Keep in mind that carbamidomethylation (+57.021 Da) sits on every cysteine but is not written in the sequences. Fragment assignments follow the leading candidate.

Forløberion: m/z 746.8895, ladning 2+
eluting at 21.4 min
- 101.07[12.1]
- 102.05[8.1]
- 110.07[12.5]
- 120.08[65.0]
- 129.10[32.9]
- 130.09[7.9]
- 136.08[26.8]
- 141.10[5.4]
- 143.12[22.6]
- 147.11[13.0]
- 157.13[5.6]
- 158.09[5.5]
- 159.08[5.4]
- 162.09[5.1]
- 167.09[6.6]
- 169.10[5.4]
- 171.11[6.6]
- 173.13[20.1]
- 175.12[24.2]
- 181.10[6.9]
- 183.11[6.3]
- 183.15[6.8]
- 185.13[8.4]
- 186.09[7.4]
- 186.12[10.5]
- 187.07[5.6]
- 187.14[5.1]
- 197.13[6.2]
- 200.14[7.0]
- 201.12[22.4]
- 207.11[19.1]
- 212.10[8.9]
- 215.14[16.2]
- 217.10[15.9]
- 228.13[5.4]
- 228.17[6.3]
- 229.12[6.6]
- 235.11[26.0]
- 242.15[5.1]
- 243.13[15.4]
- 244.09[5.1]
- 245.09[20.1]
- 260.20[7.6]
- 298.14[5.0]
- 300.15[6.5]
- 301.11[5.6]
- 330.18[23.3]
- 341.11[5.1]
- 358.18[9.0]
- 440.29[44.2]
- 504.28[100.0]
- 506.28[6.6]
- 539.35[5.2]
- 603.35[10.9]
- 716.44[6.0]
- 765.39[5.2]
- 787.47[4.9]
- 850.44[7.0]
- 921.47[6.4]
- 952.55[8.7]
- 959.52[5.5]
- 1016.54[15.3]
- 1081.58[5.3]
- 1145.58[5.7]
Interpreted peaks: 147.11 y(1) +K | 260.20 y(2) +L | 504.28 y(4) +PM(ox) | 603.35 y(5) +V | 716.44 y(6) +L | 787.47 y(7) +A | 959.52 y(9) +GD | 1016.54 y(10) +G | 1145.58 y(11) +E | 235.11 b(2) +FS | 129.10 y(1)-H2O | 130.09 y(1)-NH3 | 440.29 y(4)-CH4SO | 539.35 y(5)-CH4SO | 952.55 y(10)-CH4SO | 1081.58 y(11)-CH4SO | 217.10 b(2)-H2O | 330.18 b(3)-H2O | 207.11 a(2) | 244.09 int. EGG | 300.15 int. LEG | 301.11 int. GGDA | 358.18 int. PM(ox)L | 102.05 imm. E | 120.08 imm. F
Match: FSLEGGDALVPM(ox)LK (prob. 0.99)
PTMs: oxidation on M12
Elemental formula: C67H109N15O21S
Theoretical neutral mass: 1491.7643 Da
Intensity explained: 55%
Cleavages seen: 10 of 13
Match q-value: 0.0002
Neutral mass: 1491.764 Da
Order not fixed by the main ion series: F1-S2, G6-D7, P11-M12

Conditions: The peptides come from proteins digested with trypsin. The measurements used Q Exactive HF as the mass spectrometer and HCD for fragmentation.